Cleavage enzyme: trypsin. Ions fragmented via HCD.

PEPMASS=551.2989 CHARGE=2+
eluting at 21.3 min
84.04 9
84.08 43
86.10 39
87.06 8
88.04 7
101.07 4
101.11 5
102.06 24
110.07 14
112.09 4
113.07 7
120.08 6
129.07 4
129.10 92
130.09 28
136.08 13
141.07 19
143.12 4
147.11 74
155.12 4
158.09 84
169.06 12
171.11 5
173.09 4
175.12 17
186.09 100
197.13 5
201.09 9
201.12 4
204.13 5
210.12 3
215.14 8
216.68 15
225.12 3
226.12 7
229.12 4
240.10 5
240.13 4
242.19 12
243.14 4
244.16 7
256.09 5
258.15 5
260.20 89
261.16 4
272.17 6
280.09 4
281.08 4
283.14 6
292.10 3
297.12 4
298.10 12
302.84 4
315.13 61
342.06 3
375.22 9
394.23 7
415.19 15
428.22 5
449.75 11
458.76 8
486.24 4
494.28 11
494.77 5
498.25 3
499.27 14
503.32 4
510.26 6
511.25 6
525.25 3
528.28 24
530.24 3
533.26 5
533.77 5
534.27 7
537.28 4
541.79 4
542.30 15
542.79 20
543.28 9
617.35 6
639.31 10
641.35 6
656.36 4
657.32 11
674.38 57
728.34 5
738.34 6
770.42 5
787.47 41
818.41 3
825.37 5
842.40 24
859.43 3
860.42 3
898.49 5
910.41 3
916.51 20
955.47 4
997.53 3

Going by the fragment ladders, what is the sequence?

For the precursor at m/z 551.2989 in charge state 2+, the neutral mass is 1100.583 Da.

Starting from water plus a proton (19.018), the y series reads from the C-terminus:
y1 147.11: +128.09 = K
y2 260.20: +113.09 = L/I
y3 375.22: +115.02 = D
y4 503.32: +128.10 = K
y5 617.35: +114.03 = N
y6 674.38: +57.03 = G
y7 787.47: +113.09 = L/I
y8 916.51: +129.04 = E
From the end of the y ladder to the whole peptide (MH+): 185.08 = possibly A + N, or G + Q (order not shown)

b ions, from the N-terminus, starting at a proton (1.007):
b2 186.09: +185.08 = possibly A + N, or G + Q (order not shown)
b3 315.13: +129.04 = E
b4 428.22: +113.09 = L/I
b ion 842.40: +414.18 = a gap, not read here
b ion 955.47: +113.07 = L/I
Last b ion to whole peptide (MH+, less water): 128.11 = K

What the steps support is [185.08]ELGNKDLK; they leave the rest open. L = Leu or Ile.

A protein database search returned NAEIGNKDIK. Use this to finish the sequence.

185.08: NA, 185.080 by calculation
Its calculated mass is 1100.583 Da, and the precursor gives 1100.583.

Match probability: 0.99
Peak identities: 84.04 = imm E-H2O | 84.08 = imm K-NH3 | 86.10 = imm L/I | 87.06 = a1 | 88.04 = imm D | 101.11 = imm K | 102.06 = imm E | 129.10 = y1-H2O | 130.09 = y1-NH3 | 143.12 = int IG-CO | 147.11 = y1 | 158.09 = a2 | 169.06 = b2-NH3 | 171.11 = int IG | 173.09 = int AE-CO | 186.09 = b2 | 201.09 = int AE | 201.12 = int DI-CO | 229.12 = int DI | 242.19 = y2-H2O | 260.20 = y2 | 297.12 = b3-H2O | 298.10 = b3-NH3 | 315.13 = b3 | 375.22 = y3 | 394.23 = y7++ | 415.19 = int GNKD | 428.22 = b4 | 449.75 = y8-H2O++ | 458.76 = y8++ | 494.28 = y9++ | 503.32 = y4 | 542.30 = prec-H2O++ | 542.79 = prec-NH3++ | 617.35 = y5 | 656.36 = y6-H2O | 674.38 = y6 | 787.47 = y7 | 825.37 = b8-NH3 | 842.40 = b8 | 898.49 = y8-H2O | 916.51 = y8 | 955.47 = b9